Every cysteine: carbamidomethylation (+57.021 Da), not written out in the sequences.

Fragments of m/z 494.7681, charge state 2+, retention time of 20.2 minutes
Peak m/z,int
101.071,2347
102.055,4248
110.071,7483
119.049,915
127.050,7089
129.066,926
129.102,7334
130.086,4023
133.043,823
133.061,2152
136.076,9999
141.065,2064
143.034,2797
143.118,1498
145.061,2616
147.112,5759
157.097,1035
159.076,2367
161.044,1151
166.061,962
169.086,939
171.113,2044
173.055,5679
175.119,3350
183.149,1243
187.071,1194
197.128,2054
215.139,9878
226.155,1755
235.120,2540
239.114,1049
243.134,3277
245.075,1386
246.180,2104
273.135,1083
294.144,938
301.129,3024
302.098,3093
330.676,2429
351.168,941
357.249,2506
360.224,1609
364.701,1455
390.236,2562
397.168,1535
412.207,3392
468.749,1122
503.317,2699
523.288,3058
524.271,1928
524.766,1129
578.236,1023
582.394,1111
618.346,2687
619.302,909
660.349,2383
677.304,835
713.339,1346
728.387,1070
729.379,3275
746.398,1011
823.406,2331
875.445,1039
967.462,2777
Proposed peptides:
1. LEQDLGSVK [0.99]
Mods: none
Chemical formula: C42H73N11O16
Monoisotopic mass: 987.5237 Da
Precursor mass error: -2.0 ppm
Matched intensity: 34%
Backbone bonds with an ion: 7 of 8
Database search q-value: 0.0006
Precursor neutral mass: 987.522 Da
Identified fragments:
101.07 Imm-Q
102.06 Imm-E
129.10 y1-H2O
130.09 y1-NH3
147.11 y1
215.14 a2
243.13 b2
246.18 y2
364.70 y7-H2O²⁺
390.24 y4
503.32 y5
618.35 y6
728.39 y7-H2O
729.38 y7-NH3
746.40 y7
875.45 y8

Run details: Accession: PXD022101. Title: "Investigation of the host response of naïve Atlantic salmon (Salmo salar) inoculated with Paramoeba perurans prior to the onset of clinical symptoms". The material is from Salmo salar. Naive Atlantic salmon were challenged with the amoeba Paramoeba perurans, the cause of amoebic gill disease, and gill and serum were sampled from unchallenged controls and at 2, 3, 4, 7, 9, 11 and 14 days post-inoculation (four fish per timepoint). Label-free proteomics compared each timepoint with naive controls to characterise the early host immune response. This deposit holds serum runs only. The sample: material: blood serum. The sample was digested using trypsin. The mass spectrometer used was Q Exactive, with HCD as the fragmentation method.